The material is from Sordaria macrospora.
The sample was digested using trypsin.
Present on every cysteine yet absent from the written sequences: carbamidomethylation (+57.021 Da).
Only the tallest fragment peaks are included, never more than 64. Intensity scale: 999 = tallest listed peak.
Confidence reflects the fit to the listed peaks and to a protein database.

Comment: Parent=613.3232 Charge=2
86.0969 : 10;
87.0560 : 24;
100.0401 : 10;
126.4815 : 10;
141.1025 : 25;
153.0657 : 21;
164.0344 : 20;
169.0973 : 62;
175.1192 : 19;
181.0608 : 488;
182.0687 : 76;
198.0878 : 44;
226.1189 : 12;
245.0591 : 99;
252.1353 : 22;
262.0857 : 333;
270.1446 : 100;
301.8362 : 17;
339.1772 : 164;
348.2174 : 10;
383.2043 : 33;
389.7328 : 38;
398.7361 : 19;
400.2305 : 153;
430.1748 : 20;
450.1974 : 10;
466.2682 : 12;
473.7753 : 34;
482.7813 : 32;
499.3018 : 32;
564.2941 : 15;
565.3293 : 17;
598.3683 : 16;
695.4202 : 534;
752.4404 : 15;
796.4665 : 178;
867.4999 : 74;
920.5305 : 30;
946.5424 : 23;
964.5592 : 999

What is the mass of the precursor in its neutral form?
Take the m/z, subtract 1.00728, multiply what remains by 2, and you get 1224.632 Da.

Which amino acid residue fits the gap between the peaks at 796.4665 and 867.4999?
The residue matching the gap of 71.0334 is alanine (A), residue mass 71.0371.

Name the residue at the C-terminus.
Arginine [R].

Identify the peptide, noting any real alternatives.
NM(ox)PATPVVPQR [99%]

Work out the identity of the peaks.
y9: 964.5592
y6: 695.4202
b2: 262.0857
y7: 796.4665
y3: 400.2305
PAT internal: 270.1446
b2-NH3: 245.0591
y8: 867.4999
PA internal: 169.0973
b2-CH4SO: 198.0878
y7-H2O^2+: 389.7328
y9-H2O^2+: 473.7753
y3-NH3: 383.2043
y9^2+: 482.7813
y4: 499.3018
PA-CO internal: 141.1025
a1: 87.0560
y9-H2O: 946.5424
PAT-H2O internal: 252.1353
b4: 430.1748
y1: 175.1192
y7^2+: 398.7361
y5: 598.3683
PATPV internal: 466.2682
PQ internal: 226.1189
y6^2+: 348.2174